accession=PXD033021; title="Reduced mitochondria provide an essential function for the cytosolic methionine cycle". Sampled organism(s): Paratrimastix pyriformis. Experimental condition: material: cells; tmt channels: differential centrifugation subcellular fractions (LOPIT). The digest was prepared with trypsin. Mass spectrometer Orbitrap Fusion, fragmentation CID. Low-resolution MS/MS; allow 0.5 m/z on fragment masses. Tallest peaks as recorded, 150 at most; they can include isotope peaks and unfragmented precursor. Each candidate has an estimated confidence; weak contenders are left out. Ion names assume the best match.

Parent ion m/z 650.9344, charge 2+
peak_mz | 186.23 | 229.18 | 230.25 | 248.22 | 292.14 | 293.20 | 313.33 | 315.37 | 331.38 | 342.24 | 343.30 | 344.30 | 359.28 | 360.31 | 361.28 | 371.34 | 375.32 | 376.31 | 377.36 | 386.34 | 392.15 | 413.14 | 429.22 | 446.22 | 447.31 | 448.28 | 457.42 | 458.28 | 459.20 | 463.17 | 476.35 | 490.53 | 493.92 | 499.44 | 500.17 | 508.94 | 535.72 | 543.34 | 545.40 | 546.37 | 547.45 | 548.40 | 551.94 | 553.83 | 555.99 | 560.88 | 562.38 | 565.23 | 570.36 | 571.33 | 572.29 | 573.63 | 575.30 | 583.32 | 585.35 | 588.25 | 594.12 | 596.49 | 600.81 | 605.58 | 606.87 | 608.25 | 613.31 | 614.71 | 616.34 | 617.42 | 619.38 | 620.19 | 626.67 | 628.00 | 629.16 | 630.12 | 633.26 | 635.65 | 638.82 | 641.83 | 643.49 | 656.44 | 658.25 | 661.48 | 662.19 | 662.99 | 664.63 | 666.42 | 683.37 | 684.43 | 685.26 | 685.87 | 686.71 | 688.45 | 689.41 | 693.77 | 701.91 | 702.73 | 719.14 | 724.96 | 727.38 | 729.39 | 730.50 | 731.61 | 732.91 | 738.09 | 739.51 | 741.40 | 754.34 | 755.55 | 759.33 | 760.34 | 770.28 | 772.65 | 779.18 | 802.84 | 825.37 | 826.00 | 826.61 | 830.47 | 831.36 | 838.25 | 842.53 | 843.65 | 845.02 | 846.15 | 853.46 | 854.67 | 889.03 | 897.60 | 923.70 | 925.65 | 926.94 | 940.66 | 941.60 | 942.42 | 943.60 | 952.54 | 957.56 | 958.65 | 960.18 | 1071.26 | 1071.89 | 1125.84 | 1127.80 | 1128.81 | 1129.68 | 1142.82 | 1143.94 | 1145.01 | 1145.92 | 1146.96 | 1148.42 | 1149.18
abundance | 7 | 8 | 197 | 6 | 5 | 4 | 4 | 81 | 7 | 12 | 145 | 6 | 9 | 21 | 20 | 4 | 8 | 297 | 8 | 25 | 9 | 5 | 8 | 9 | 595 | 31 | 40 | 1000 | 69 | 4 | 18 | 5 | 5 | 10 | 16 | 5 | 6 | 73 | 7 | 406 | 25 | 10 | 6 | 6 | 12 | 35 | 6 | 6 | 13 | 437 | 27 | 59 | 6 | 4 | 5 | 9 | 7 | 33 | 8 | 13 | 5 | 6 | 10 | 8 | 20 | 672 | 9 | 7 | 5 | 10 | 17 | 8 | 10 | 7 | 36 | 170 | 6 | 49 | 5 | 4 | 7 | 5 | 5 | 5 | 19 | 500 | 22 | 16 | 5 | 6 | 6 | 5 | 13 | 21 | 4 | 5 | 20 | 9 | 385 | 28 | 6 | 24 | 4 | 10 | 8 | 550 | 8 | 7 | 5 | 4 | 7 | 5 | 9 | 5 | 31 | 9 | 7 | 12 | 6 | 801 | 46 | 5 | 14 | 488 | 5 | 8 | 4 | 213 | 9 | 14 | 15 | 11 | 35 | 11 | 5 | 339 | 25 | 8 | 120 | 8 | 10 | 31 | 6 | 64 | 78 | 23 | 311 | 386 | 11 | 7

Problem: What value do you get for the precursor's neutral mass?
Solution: It comes to 1299.854 Da, via (m/z − 1.00728) × 2.

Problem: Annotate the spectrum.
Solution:
376.31 → y_1
447.31 → y_2
546.37 → y_3
617.42 → y_4
730.50 → y_5
843.65 → y_6
958.65 → y_7
343.30 → b_1
458.28 → b_2
571.33 → b_3
684.43 → b_4
755.55 → b_5
854.67 → b_6
925.65 → b_7
315.37 → a_1
543.34 → a_3
656.44 → a_4
641.83 → parent-18^2+
377.36 → y_1 M+1
448.28 → y_2 M+1
459.20 → b_2 M+1
547.45 → y_3 M+1
572.29 → b_3 M+1
685.26 → b_4 M+1
731.61 → y_5 M+1

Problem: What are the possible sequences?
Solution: [TMT6plex]-LDLLAVAK[TMT6plex]
Estimated probability: 99%

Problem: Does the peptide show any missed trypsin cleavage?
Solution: No, none.

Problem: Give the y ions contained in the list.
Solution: y1, y2, y3, y4, y5, y6 and y7.

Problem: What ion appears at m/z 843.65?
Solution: Assignment for m/z 843.65: y_6, i.e. the last 6 residues (LLAVAK), charge 1+.